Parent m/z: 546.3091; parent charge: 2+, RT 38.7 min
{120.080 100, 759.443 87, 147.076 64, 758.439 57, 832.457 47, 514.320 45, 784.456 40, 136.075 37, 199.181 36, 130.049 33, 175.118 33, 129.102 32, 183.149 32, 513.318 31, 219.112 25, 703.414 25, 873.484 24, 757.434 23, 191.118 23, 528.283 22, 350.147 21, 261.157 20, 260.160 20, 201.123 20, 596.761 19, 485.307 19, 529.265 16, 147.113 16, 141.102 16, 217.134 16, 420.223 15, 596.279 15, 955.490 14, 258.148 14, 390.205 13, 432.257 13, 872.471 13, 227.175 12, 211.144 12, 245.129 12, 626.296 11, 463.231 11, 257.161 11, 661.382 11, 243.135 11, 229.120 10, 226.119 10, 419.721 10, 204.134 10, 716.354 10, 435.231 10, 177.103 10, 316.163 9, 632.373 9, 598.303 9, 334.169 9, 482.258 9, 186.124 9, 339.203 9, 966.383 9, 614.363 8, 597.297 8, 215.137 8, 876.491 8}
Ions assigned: y1 (147.076) | y2 (260.160) | b3 (432.257) | b5 (632.373) | b6 (703.414) | b7 (832.457) | y1-NH3 (130.049) | y2-NH3 (243.135) | b2-NH3 (316.163) | b5-H2O (614.363) | imm. F (120.080)
Best match: K[Carbamidomethyl]FVSLAELQ
Estimated confidence: 60%
Other contenders: [Carbamidomethyl]-KFVSLAELQ (confidence 5%); none of these (confidence 35%)

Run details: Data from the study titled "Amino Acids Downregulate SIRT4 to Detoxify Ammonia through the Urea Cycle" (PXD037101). The sample comes from Mus musculus. The study asks how amino acids regulate ammonia removal and shows that SIRT4 removes lysine carbamylation from ornithine transcarbamylase (OTC K307) to inactivate it. These two runs are carbamyl-lysine-enriched peptide analyses of mouse liver, used to screen for carbamylated proteins. Experimental condition: material: liver; extract: carbamyl-lysine peptide immunoenrichment. Peptides were produced with trypsin as the protease. Mass spectrometer Orbitrap Fusion Lumos, fragmentation HCD.